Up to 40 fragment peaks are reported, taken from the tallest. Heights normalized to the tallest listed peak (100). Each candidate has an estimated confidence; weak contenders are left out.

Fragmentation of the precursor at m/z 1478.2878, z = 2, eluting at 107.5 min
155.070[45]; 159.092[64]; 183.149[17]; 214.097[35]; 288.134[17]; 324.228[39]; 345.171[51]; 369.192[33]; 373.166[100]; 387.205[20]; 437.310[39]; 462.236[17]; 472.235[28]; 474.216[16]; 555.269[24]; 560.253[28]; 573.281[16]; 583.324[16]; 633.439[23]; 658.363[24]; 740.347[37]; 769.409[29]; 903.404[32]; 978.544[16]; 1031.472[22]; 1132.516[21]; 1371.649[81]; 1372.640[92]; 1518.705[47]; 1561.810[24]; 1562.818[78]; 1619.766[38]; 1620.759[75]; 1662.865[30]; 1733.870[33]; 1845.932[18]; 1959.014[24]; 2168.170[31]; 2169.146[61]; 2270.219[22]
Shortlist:
1. WWVTLTPILLITFPAATQYFMWEK (prob. 99%)
Modified residues: none; Precursor error: +5.6 ppm; Cleavages seen: 15 of 23; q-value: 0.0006; From protein: Ammonia monooxygenase (MELA_02442, A0A564ZNC4); Position in protein: 54-77; Order not shown by the fragments: P7-I8, P14-A16, F20-M21, W22-K24
Peaks accounted for: {"y3": 462.236, "y5": 740.347, "y6": 903.404, "y7": 1031.472, "y8": 1132.516, "y11": 1371.649, "y12": 1518.705, "y13": 1619.766, "y15": 1845.932, "y16": 1959.014, "y18": 2169.146, "y19": 2270.219, "b2": 373.166, "b3": 472.235, "b4": 573.281, "b4-18": 555.269, "b6-18": 769.409, "a2": 345.171, "int PIL": 324.228, "int WVT-18": 369.192, "int WVT": 387.205, "int PILL": 437.310, "immonium W": 159.092, "y13 iso1": 1620.759}

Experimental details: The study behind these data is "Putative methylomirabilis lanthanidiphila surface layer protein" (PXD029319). The sample originates from Candidatus Methylomirabilis lanthanidiphila. Proteolysis was carried out with trypsin. Note that the instrument was Q Exactive.